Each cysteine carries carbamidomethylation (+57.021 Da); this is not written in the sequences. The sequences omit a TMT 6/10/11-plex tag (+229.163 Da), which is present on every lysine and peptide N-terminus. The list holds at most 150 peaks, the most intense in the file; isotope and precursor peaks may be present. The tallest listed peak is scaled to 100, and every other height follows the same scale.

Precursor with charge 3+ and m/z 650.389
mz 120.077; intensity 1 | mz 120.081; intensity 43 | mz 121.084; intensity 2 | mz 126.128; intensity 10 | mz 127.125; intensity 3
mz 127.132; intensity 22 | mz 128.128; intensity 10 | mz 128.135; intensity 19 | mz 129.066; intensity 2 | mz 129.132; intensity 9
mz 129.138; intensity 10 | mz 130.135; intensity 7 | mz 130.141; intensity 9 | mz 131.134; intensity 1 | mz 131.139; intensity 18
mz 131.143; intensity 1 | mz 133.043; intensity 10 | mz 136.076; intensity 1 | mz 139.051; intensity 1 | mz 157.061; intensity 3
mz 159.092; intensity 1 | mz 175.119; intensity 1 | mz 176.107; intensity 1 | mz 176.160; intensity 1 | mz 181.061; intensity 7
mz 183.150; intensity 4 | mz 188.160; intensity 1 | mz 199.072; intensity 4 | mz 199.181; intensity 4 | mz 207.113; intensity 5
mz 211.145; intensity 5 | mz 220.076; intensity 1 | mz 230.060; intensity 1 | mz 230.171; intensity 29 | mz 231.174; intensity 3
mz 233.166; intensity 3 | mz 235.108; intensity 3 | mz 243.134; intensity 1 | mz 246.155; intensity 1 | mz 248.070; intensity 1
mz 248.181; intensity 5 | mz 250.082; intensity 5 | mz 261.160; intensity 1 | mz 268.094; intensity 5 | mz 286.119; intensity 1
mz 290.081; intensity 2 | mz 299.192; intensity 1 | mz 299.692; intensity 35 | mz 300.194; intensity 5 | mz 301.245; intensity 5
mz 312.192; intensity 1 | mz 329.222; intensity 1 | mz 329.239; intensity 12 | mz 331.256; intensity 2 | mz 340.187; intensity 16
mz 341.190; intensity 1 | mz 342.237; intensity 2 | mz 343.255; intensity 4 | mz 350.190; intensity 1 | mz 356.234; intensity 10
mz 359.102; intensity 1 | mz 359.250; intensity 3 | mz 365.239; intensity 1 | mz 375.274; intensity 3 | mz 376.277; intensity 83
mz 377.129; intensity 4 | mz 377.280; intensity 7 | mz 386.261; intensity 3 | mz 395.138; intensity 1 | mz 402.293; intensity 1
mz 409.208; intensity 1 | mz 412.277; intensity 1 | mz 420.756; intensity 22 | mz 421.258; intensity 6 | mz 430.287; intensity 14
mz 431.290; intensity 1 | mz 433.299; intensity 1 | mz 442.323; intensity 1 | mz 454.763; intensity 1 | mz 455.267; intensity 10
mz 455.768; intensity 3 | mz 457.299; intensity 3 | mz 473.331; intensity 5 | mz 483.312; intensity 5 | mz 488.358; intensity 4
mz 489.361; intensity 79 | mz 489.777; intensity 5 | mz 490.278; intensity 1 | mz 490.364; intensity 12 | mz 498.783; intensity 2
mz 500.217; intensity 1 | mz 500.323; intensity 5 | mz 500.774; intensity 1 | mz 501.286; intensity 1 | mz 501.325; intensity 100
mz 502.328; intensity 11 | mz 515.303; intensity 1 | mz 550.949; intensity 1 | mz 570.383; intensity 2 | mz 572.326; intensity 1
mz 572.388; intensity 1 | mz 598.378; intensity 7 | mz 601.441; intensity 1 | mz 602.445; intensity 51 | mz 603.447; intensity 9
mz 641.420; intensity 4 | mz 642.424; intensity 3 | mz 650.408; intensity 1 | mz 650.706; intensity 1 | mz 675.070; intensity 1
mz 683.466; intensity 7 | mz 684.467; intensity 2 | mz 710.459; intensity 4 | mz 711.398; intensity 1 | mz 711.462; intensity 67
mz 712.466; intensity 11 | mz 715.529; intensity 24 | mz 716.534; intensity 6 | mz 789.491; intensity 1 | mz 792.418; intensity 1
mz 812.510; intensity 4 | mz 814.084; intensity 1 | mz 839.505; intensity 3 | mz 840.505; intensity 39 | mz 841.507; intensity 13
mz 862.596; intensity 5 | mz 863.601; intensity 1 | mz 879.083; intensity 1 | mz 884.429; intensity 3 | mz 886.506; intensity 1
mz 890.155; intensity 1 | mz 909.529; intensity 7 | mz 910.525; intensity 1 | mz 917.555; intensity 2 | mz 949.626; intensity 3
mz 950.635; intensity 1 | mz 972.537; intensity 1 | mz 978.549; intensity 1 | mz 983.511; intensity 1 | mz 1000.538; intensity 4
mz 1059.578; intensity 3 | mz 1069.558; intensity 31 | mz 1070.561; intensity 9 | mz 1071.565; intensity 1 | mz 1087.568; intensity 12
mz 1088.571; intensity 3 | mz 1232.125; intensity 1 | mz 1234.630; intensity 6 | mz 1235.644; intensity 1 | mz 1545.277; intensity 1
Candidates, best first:
1. VTAPLECSFLLLK	0.99
Calculated mass: 1948.1473 Da | Species: Homo sapiens | Order not shown by the fragments: none
Labelled peaks: 120.081: imm(F); 121.084: imm(F) M+1; 126.128: reporter; 127.125: reporter; 127.132: reporter; 128.128: reporter; 128.135: reporter; 129.132: reporter; 129.138: reporter; 130.135: reporter; 130.141: reporter; 131.134: reporter; 131.139: reporter; 131.143: reporter; 133.043: imm(C(cam)); 183.150: int. PL-CO; 207.113: int. SF-CO; 211.145: int. PL; 220.076: int. CS-CO; 230.060: int. CS-H2O; 230.171: tag ion; 231.174: tag ion M+1; 233.166: int. FL-CO; 235.108: int. SF; 243.134: int. LE; 248.070: int. CS; 261.160: int. FL; 290.081: int. EC; 301.245: a1; 329.239: b1; 340.187: int. PLE; 341.190: int. PLE M+1; 359.250: y1-NH3; 376.277: y1; 377.129: int. CSF-H2O; 377.280: y1 M+1; 395.138: int. CSF; 402.293: a2; 412.277: b2-H2O; 430.287: b2; 431.290: b2 M+1; 473.331: a3; 483.312: b3-H2O; 489.361: y2; 490.364: y2 M+1; 500.217: int. PLEC; 501.325: b3; 502.328: b3 M+1; 570.383: a4; 598.378: b4; 602.445: y3; 603.447: y3 M+1; 683.466: a5; 684.467: a5 M+1; 711.462: b5; 712.466: b5 M+1; 715.529: y4; 716.534: y4 M+1; 812.510: a6; 840.505: b6; 841.507: b6 M+1; 862.596: y5; 863.601: y5 M+1; 949.626: y6; 950.635: y6 M+1; 972.537: a7; 1000.538: b7; 1059.578: a8; 1069.558: b8-H2O; 1070.561: b8-H2O M+1; 1071.565: b8-H2O M+2; 1087.568: b8; 1088.571: b8 M+1; 1234.630: b9

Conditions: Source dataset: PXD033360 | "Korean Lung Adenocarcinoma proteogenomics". Organism of origin: Homo sapiens. The proteins were cleaved with trypsin. Instrument: Q Exactive; fragmentation: HCD.